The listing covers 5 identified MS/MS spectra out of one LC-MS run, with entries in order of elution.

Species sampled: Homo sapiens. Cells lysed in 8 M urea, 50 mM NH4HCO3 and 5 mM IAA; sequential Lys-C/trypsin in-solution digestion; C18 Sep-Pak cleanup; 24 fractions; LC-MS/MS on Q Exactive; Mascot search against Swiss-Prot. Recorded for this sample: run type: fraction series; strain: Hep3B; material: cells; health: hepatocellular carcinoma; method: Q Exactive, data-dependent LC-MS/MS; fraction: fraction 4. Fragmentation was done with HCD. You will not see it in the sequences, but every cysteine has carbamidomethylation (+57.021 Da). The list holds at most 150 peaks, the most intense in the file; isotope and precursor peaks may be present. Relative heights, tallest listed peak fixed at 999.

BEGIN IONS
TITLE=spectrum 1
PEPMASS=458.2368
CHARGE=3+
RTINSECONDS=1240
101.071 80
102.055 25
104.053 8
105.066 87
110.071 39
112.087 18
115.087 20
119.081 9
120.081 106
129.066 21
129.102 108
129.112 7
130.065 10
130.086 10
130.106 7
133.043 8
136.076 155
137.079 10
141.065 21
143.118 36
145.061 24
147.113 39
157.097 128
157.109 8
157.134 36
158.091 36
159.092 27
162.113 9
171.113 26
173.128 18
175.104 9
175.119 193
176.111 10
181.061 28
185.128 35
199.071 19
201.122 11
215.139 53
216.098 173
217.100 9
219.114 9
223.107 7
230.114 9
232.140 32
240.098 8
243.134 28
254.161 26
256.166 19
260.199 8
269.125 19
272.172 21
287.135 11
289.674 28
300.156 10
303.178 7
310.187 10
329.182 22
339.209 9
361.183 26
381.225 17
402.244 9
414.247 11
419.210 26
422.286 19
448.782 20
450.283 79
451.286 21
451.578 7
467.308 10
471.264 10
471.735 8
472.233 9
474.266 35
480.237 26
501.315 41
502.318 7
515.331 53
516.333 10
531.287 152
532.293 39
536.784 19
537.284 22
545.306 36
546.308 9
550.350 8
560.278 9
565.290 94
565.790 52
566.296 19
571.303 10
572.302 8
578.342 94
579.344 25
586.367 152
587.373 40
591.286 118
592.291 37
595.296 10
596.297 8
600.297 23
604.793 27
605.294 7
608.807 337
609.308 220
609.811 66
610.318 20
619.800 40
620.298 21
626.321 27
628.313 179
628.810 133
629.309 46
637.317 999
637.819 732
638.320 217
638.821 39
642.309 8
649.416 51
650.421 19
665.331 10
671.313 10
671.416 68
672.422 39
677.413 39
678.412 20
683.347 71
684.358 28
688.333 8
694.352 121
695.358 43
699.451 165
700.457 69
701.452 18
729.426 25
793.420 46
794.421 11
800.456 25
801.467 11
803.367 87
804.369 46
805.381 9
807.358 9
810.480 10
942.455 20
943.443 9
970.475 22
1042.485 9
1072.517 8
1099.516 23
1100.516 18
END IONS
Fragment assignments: 102.055 = immonium E, 112.087 = immonium R-NH3, 129.102 = a2, 129.112 = immonium R, 143.118 = internal-GL-CO, 145.061 = internal-GS, 157.097 = b2, 157.109 = y1-H2O, 158.091 = y1-NH3, 159.092 = immonium W, 171.113 = internal-GL, 175.119 = y1, 254.161 = internal-RP, 287.135 = y2-NH3, 414.247 = internal-SGLR, 472.233 = y3-H2O, 480.237 = y7(2+), 536.784 = y8(2+), 537.284 = y8(2+) 13C, 565.290 = y9(2+), 565.790 = y9(2+) 13C, 566.296 = y9(2+) 13C2, 591.286 = y4, 592.291 = y4 13C, 600.297 = y10-NH3(2+), 608.807 = y10(2+), 609.308 = y10(2+) 13C, 609.811 = y10(2+) 13C2, 628.313 = y11-H2O(2+), 628.810 = y11-H2O(2+) 13C, 629.309 = y11-H2O(2+) 13C2, 637.317 = y11(2+), 637.819 = y11(2+) 13C, 638.320 = y11(2+) 13C2, 638.821 = y11(2+) 13C3, 803.367 = y6, 804.369 = y6 13C
Best match: VGSGLRPDTWER (0.99)
Backbone bonds with an ion: 8 of 11 | Protein: Long-chain fatty acid transport protein 3 (SLC27A3, Q5K4L6) | Protein's organism: Homo sapiens | Residues whose order the peaks leave open: P7-D8, T9-E11

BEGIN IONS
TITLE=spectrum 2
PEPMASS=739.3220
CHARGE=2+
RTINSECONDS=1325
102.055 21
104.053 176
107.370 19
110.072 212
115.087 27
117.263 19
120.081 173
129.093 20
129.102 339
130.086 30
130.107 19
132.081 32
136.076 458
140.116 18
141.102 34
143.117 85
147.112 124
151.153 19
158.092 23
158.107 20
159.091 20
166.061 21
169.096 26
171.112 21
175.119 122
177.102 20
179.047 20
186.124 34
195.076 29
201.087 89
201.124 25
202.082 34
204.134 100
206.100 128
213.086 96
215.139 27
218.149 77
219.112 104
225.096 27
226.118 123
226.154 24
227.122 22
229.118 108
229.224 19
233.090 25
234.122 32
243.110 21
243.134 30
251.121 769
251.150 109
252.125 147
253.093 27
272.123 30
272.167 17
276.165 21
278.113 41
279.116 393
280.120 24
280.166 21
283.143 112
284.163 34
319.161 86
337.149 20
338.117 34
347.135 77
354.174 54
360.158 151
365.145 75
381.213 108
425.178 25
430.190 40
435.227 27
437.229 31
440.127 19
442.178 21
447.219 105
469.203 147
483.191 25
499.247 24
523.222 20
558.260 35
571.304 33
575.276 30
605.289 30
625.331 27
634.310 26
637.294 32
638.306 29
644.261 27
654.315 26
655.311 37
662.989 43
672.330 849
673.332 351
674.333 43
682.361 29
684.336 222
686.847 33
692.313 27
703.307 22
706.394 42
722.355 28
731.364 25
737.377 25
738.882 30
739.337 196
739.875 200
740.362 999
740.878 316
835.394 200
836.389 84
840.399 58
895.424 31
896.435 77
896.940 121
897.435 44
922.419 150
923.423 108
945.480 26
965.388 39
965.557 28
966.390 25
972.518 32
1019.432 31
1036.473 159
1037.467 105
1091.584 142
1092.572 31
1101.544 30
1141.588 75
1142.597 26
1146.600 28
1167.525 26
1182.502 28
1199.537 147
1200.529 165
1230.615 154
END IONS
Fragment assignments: 104.053 = immonium M, 120.081 = immonium F, 129.102 = y1-H2O, 130.086 = y1-NH3, 130.107 = y1-H2O 13C, 136.076 = immonium Y, 147.112 = y1, 186.124 = y2-H2O, 202.082 = internal-NS, 204.134 = y2, 226.118 = internal-PQ, 227.122 = internal-PQ 13C, 251.121 = a2, 252.125 = a2 13C, 278.113 = internal-YN, 279.116 = b2, 280.120 = b2 13C, 319.161 = y3, 347.135 = internal-YNS-H2O, 354.174 = internal-PQQ, 365.145 = internal-YNS, 425.178 = internal-FYN, 430.190 = y4-NH3, 442.178 = b3, 447.219 = y4, 469.203 = internal-PQQD, 575.276 = y5, 654.315 = y6-H2O, 672.330 = y6, 673.332 = y6 13C, 674.333 = y6 13C2, 835.394 = y7, 922.419 = y8, 923.423 = y8 13C, 1019.432 = y9-NH3, 1036.473 = y9, 1037.467 = y9 13C, 1182.502 = y10-NH3, 1199.537 = y10
Best match: MFYNSYPQQDGK (0.99)
Backbone bonds with an ion: 10 of 11 | Protein: Prolyl endopeptidase (PREP, P48147) | Protein's organism: Homo sapiens | Residues whose order the peaks leave open: M1-F2

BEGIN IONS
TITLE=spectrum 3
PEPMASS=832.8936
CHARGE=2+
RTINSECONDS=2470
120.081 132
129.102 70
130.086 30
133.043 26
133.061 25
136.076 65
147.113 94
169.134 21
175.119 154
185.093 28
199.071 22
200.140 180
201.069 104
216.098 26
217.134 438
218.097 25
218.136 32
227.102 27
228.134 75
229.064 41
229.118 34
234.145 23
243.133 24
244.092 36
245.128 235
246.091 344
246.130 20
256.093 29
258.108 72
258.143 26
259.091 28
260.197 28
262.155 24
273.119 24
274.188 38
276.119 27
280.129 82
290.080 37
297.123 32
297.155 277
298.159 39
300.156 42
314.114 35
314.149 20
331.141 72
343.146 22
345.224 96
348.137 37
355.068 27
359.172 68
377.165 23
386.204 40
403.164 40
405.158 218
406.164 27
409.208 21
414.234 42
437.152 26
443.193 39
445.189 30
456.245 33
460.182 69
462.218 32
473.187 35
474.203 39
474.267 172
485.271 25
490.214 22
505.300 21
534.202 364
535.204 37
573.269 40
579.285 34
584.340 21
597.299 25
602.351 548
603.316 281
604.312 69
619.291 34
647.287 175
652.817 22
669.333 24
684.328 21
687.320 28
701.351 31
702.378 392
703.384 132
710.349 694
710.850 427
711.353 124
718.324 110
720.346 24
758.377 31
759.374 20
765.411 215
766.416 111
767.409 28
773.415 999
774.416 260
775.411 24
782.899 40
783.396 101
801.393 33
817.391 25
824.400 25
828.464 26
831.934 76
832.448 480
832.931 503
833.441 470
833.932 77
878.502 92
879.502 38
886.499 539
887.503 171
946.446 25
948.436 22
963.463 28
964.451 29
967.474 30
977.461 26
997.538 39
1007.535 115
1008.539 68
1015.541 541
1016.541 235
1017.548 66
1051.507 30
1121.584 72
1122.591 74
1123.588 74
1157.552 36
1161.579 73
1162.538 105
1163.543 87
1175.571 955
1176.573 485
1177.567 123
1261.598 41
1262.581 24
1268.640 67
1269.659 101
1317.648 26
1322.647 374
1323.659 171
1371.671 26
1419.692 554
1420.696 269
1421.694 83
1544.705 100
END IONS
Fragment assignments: 120.081 = immonium F, 133.043 = immonium C(cam), 175.119 = y1, 217.134 = internal-PF-CO, 218.097 = a2, 218.136 = internal-PF-CO 13C, 229.064 = b2-NH3, 229.118 = internal-VE, 243.133 = internal-EI, 245.128 = internal-PF, 246.091 = b2, 246.130 = internal-PF 13C, 259.091 = internal-EE, 274.188 = y2, 290.080 = internal-CE, 300.156 = internal-AVE, 343.146 = b3, 345.224 = y3, 359.172 = internal-NPF, 403.164 = internal-CEI, 405.158 = internal-PFC, 406.164 = internal-PFC 13C, 437.152 = internal-FCE, 462.218 = a4, 473.187 = b4-NH3, 474.203 = internal-CEIA, 474.267 = y4, 490.214 = b4, 534.202 = internal-PFCE, 535.204 = internal-PFCE 13C, 579.285 = y10-H2O(2+), 603.316 = y5, 647.287 = internal-PFCEI, 652.817 = y11-H2O(2+), 701.351 = y12-H2O(2+), 702.378 = y6, 703.384 = y6 13C, 710.349 = y12(2+), 710.850 = y12(2+) 13C, 711.353 = y12(2+) 13C2, 718.324 = internal-PFCEIA, 773.415 = y7, 774.416 = y7 13C, 886.499 = y8, 887.503 = y8 13C, 997.538 = y9-H2O, 1015.541 = y9, 1016.541 = y9 13C, 1017.548 = y9 13C2, 1157.552 = y10-H2O, 1175.571 = y10, 1176.573 = y10 13C, 1177.567 = y10 13C2, 1322.647 = y11, 1323.659 = y11 13C, 1419.692 = y12, 1420.696 = y12 13C, 1421.694 = y12 13C2
Best match: MNPFCEIAVEEAVR (0.99)
Backbone bonds with an ion: 12 of 13 | Protein: Electron transfer flavoprotein subunit beta (ETFB, P38117) | Protein's organism: Homo sapiens | Residues whose order the peaks leave open: M1-N2

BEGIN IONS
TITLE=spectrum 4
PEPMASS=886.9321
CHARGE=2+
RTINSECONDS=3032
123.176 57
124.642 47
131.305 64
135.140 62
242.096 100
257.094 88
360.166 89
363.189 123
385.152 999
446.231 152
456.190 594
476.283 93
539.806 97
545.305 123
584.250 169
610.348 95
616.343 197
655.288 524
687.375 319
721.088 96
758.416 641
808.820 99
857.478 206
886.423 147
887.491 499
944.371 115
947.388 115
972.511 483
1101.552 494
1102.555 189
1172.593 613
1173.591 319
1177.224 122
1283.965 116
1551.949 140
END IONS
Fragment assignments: 385.152 = b3-NH3, 446.231 = y4, 456.190 = b4-NH3, 545.305 = y5, 584.250 = b5-NH3, 616.343 = y6, 655.288 = b6-NH3, 687.375 = y7, 758.416 = y8, 857.478 = y9, 972.511 = y10, 1101.552 = y11, 1102.555 = y11 13C, 1172.593 = y12, 1173.591 = y12 13C
Best match: CLQAQAEDVAAAVEAAR (0.99)
Backbone bonds with an ion: 9 of 16 | Protein: Aldehyde dehydrogenase family 16 member A1 (ALDH16A1, Q8IZ83) | Protein's organism: Homo sapiens | Residues whose order the peaks leave open: C1-Q5, E14-R17

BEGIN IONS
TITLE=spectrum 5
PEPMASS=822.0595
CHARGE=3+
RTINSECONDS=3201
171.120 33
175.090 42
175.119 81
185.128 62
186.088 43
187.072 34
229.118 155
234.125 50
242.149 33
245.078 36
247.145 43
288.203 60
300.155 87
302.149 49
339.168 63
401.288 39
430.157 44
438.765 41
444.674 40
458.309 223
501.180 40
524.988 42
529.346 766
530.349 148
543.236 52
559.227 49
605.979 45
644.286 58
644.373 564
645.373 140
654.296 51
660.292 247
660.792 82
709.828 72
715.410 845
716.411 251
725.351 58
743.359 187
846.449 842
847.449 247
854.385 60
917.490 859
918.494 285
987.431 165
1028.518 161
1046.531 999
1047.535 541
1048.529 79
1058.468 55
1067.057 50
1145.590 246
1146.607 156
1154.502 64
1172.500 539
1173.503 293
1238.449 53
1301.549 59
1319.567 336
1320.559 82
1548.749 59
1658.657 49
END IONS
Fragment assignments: 175.119 = y1, 185.128 = b2, 186.088 = internal-AN, 187.072 = internal-AD, 229.118 = internal-VE, 242.149 = internal-AGI, 245.078 = internal-ED, 247.145 = internal-FV, 288.203 = y2, 300.155 = b3, 401.288 = y3, 430.157 = internal-EDAN, 458.309 = y4, 529.346 = y5, 530.349 = y5 13C, 543.236 = b6, 644.286 = b7, 644.373 = y6, 645.373 = y6 13C, 715.410 = y7, 716.411 = y7 13C, 725.351 = b8-H2O, 743.359 = b8, 846.449 = y8, 847.449 = y8 13C, 854.385 = b9-H2O, 917.490 = y9, 918.494 = y9 13C, 987.431 = b10, 1028.518 = y10-H2O, 1046.531 = y10, 1047.535 = y10 13C, 1058.468 = b11, 1145.590 = y11, 1154.502 = b12-H2O, 1172.500 = b12, 1173.503 = b12 13C, 1301.549 = b13-H2O, 1319.567 = b13, 1320.559 = b13 13C
Best match: LADAGDTVEDANFVEAMADAGILR (0.99)
Backbone bonds with an ion: 19 of 23 | Protein: Leucine--tRNA ligase, cytoplasmic (LARS1, Q9P2J5) | Protein's organism: Homo sapiens | Residues whose order the peaks leave open: L1-A2, A4-D6, E9-D10